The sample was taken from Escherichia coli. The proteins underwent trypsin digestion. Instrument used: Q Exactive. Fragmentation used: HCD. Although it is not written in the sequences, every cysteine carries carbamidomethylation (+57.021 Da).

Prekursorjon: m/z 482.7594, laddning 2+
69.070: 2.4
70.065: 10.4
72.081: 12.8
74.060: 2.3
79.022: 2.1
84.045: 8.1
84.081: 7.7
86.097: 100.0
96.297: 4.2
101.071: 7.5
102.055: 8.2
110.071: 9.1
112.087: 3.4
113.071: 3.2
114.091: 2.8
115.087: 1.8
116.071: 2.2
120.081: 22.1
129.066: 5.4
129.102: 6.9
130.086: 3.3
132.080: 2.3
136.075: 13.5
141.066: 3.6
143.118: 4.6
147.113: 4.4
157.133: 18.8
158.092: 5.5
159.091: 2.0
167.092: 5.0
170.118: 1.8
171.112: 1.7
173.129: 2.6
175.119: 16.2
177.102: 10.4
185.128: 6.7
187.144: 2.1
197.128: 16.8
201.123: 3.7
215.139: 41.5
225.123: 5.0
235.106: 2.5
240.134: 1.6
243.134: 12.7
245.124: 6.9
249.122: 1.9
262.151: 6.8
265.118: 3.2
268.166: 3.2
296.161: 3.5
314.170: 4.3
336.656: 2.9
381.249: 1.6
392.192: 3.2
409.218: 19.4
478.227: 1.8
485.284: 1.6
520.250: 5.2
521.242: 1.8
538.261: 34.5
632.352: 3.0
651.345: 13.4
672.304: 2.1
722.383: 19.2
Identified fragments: y1 = 175.119 | y2 = 262.151 | y3 = 409.218 | y4 = 538.261 | y5 = 651.345 | y6 = 722.383 | b2 = 243.134 | b3 = 314.170 | y1-NH3 = 158.092 | y2-NH3 = 245.124 | y3-NH3 = 392.192 | y4-H2O = 520.250 | b2-H2O = 225.123 | b3-H2O = 296.161 | a1 = 102.055 | a2 = 215.139 | int. LA-CO = 157.133 | int. LA = 185.128 | int. FS = 235.106 | imm E-H2O = 84.045 | imm L/I = 86.097 | imm R-NH3 = 112.087 | imm F = 120.081
Putative peptide: ELAIEFSR
Confidence in the match: 99%
PTMs: none
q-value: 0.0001
Protein match: Fructose-1,6-bisphosphatase 1 class 2 (glpX, P0A9C9)
Measured neutral mass: 963.504 Da
Residues whose order the peaks leave open: E1-L2